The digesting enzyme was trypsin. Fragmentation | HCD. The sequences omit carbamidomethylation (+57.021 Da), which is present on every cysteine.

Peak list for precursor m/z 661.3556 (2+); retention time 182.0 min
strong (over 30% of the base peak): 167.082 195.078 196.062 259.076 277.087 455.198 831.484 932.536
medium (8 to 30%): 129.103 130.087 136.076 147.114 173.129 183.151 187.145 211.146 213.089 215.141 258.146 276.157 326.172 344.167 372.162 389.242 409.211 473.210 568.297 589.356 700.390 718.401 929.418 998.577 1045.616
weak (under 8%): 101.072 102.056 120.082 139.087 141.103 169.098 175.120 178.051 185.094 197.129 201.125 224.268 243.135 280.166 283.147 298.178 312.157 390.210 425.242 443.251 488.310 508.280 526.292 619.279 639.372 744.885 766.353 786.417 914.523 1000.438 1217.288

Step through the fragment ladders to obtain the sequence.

The precursor at m/z 661.3556 with charge 2+ has a neutral mass of 1320.697 Da.

y ladder as read from the C-terminus, with water plus a proton (19.018) as the base:
y1 147.114: +128.096 = K
y2 276.157: +129.043 = E
y3 389.242: +113.085 = L/I
y4 488.310: +99.068 = V
y5 589.356: +101.046 = T
y6 718.401: +129.045 = E
y7 831.484: +113.083 = L/I
y8 932.536: +101.052 = T
y9 1045.616: +113.080 = L/I
What remains between the final y ion and the whole peptide (MH+)? 276.09 = maybe E + M(+15.99); order not shown

Partial sequence: (276.09 Da)LTLETVLEK. L stands for leucine or isoleucine, which have the same mass.

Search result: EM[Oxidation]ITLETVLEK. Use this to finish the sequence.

276.09 = EM[Oxidation] (calculated 276.078)
Calculated mass 1320.685 Da; observed 1320.697 Da.

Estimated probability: 99%
Peak annotations: {"a(1)": 102.056, "y(1)-H2O": 129.103, "y(1)-NH3": 130.087, "y(1)": 147.114, "internal TV-CO": 173.129, "internal IT-CO": 187.145, "internal IT-H2O": 197.129, "internal TV": 201.125, "b(2)-CH4SO": 213.089, "internal IT": 215.141, "internal LE": 243.135, "y(2)-H2O": 258.146, "b(2)-H2O": 259.076, "y(2)": 276.157, "b(2)": 277.087, "b(3)-CH4SO": 326.172, "b(3)-H2O": 372.162, "y(3)": 389.242, "internal LETV": 443.251, "b(4)-H2O": 473.210, "y(4)": 488.310, "y(5)": 589.356, "y(6)-H2O": 700.390, "y(6)": 718.401, "y(7)": 831.484, "y(8)-H2O": 914.523, "y(8)": 932.536, "y(9)": 1045.616}